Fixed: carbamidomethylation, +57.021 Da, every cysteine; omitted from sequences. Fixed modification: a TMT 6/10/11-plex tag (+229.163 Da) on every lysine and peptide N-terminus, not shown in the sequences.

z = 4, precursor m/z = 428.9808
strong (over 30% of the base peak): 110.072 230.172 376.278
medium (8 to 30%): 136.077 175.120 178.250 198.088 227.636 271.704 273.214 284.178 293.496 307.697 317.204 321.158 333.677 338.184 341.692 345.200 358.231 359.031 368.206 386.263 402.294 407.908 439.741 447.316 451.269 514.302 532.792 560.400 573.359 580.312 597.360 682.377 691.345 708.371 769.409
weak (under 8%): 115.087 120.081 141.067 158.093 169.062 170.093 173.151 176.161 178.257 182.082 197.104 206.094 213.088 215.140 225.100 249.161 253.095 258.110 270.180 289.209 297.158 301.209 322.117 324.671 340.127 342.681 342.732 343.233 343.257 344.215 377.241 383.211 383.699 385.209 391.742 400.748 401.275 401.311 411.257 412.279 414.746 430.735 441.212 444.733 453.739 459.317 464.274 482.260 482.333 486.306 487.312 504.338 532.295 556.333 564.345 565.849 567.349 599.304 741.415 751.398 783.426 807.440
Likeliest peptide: SLHDSHVQELYR
Chance of being right: 0.99
Monoisotopic mass: 1711.8845 Da; Explained intensity: 44%; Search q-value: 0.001; Protein: Transcriptional regulator, ArsR family (Dhaf_0928, B8FYA4); Position in protein: 106-117; Species: Desulfitobacterium hafniense; Cleavage: one end was not made by the enzyme
Peak assignments:
* 110.072 = imm H
* 136.077 = imm Y
* 158.093 = y1-NH3
* 175.120 = y1
* 230.172 = tag ion
* 284.178 = b3++
* 289.209 = a1
* 317.204 = b1
* 321.158 = y2-NH3
* 322.117 = int. HDS-H2O
* 338.184 = y2
* 340.127 = int. HDS
* 341.692 = b4++
* 385.209 = b5++
* 402.294 = a2
* 412.279 = b2-H2O
* 444.733 = b6-H2O++
* 451.269 = y3
* 453.739 = b6++
* 567.349 = b3
* 580.312 = y4
* 682.377 = b4
* 691.345 = y5-NH3
* 708.371 = y5
* 741.415 = a5
* 751.398 = b5-H2O
* 769.409 = b5
* 807.440 = y6

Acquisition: This sample is of Desulfitobacterium hafniense DCB-2 origin. Cell pellets sonicated, SDS-solubilised, FASP digestion with Lys-C/trypsin, TMT10plex labelling, pooled, OFF-Gel fractionation into 12 fractions; nano RP C18 LC on Orbitrap Fusion Lumos, top-speed DDA with HCD. The sample: strain: DCB-2; material: cells; extract: OFF-Gel peptide fraction; fraction: 07. Digestion was done with trypsin. The instrument in this experiment was Orbitrap Fusion Lumos; ions were fragmented by HCD.